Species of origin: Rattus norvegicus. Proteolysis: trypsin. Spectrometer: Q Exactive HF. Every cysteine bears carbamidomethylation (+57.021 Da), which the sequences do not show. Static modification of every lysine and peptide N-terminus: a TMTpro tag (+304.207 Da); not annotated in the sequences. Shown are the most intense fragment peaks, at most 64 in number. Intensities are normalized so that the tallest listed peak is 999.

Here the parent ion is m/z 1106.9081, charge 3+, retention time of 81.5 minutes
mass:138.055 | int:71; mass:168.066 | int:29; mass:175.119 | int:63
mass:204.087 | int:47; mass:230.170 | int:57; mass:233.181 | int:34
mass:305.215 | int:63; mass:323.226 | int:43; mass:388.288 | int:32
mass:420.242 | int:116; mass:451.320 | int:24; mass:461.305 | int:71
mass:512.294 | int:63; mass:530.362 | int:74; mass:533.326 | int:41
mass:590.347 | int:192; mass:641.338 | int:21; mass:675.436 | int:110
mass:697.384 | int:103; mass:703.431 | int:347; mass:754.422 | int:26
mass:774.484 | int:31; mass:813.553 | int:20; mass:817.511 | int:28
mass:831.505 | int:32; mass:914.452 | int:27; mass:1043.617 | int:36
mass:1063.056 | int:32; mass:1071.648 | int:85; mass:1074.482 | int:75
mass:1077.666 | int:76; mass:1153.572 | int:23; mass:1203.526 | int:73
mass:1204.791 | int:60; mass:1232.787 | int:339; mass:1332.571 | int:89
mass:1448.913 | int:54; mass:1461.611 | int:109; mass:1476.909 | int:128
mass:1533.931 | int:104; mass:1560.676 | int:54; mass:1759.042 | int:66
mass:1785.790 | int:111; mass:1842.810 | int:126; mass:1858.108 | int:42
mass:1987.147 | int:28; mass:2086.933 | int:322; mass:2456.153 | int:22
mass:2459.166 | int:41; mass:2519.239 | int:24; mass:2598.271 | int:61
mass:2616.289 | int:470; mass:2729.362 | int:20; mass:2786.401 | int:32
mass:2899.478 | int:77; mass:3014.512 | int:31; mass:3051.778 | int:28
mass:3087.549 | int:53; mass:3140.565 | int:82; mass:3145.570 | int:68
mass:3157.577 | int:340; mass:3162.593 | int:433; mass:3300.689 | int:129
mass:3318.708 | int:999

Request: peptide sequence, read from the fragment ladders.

For precursor m/z 1106.9081 and charge 3+: neutral mass 3317.702 Da.

y series, C-terminal residue first, counted from water plus a proton (19.018):
y1 175.119: +156.101 = R
y(n) 512.294: +337.175 = residues left unassigned
y(n) 641.338: +129.044 = E
y(n) 754.422: +113.084 = L/I
y(n) 914.452: +160.030 = C(+57.02)
y(n) 1074.482: +160.030 = C(+57.02)
y(n) 1203.526: +129.044 = E
y(n) 1332.571: +129.045 = E
y(n) 1461.611: +129.040 = E
y(n) 1560.676: +99.065 = V
y(n) 1785.790: +225.114 = a gap that could be P + Q
y(n) 1842.810: +57.020 = G
y(n) 2086.933: +244.123 = a gap that could be F + P, or L/I + M
y(n) 2519.239: +432.306 = K(+304.21)
y(n) 2616.289: +97.050 = P
y(n) 2729.362: +113.073 = L/I
y(n) 2786.401: +57.039 = G
y(n) 2899.478: +113.077 = L/I
Subtract the last y ion from the whole peptide (MH+): 419.23 = D with the terminal +304.21

b series from the N-terminal end, starting value H+ (1.007):
b1 420.242: +419.235 = D with the terminal +304.21
b2 533.326: +113.084 = L/I
b3 590.347: +57.021 = G
b4 703.431: +113.084 = L/I
b6 1232.787: +529.356 = a gap that could be K(+304.21) + P
b8 1476.909: +244.122 = a gap that could be F + P, or L/I + M
b9 1533.931: +57.022 = G
b11 1759.042: +225.111 = a gap that could be P + Q
b12 1858.108: +99.066 = V
b13 1987.147: +129.039 = E

These steps get as far as DLGLPK(244.122 Da)G(225.111 Da)VEEECCLE(337.175 Da)R, leaving the gaps open. L stands for leucine or isoleucine, which have the same mass.

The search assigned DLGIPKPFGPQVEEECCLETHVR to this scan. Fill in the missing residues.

The gap of 244.122 is PF, calculated 244.121.
The gap of 225.111 is PQ, calculated 225.111.
The gap of 337.175 is THV, calculated 337.175.
Peptide mass: 3317.703 Da (calculated).

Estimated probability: 99%
Fragment annotation: y(1) 175.119, intact tag 305.215, b(1) 420.242, y(4) 512.294, internal PK 530.362, b(2) 533.326, b(3) 590.347, y(5) 641.338, a(4) 675.436, b(4) 703.431, y(6) 754.422, internal PKPF 774.484, internal PKPFG 831.505, y(7) 914.452, y(8) 1074.482, y(9) 1203.526, a(6) 1204.791, b(6) 1232.787, y(10) 1332.571, a(8) 1448.913, y(11) 1461.611, b(8) 1476.909, b(9) 1533.931, y(12) 1560.676, b(11) 1759.042, y(14) 1785.790, y(15) 1842.810, b(12) 1858.108, b(13) 1987.147, y(17) 2086.933, y(18) 2519.239, y(19)-H2O 2598.271, y(19) 2616.289, y(20) 2729.362, y(21) 2786.401, y(22) 2899.478, precursor 3318.708